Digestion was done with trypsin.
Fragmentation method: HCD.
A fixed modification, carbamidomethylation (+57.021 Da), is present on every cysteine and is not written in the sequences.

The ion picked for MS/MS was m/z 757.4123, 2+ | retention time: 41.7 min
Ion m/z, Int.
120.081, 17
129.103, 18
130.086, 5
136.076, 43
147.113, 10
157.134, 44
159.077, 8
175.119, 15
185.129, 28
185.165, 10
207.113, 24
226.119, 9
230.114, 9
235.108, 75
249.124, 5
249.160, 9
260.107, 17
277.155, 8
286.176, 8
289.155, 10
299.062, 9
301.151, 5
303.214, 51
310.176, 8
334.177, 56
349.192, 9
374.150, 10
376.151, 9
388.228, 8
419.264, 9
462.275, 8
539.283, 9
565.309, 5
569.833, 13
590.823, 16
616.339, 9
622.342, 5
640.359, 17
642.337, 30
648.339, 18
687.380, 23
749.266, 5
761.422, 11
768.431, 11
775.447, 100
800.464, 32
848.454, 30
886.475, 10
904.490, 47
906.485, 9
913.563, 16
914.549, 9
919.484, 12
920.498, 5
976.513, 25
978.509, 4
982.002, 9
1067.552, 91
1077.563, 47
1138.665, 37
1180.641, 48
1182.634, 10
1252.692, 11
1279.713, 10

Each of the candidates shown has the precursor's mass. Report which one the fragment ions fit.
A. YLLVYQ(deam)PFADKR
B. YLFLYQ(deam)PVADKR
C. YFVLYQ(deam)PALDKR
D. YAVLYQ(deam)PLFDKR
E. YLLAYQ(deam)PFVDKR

Option D. Matched fragment ions of the b and y series: 3 for A, 3 for B, 2 for C, 13 for D and 4 for E.

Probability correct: 0.90
Peak labels: 175.119 -> y1 | 303.214 -> y2 | 565.309 -> y4 | 775.447 -> y6 | 388.228 -> y6 2+ | 904.490 -> y7 | 1067.552 -> y8 | 1180.641 -> y9 | 590.823 -> y9 2+ | 1279.713 -> y10 | 640.359 -> y10 2+ | 235.108 -> b2 | 334.177 -> b3 | 886.475 -> y7-H2O | 207.113 -> a2 | 249.160 -> int(LY-CO) | 277.155 -> int(LY) | 120.081 -> immonium F | 136.076 -> immonium Y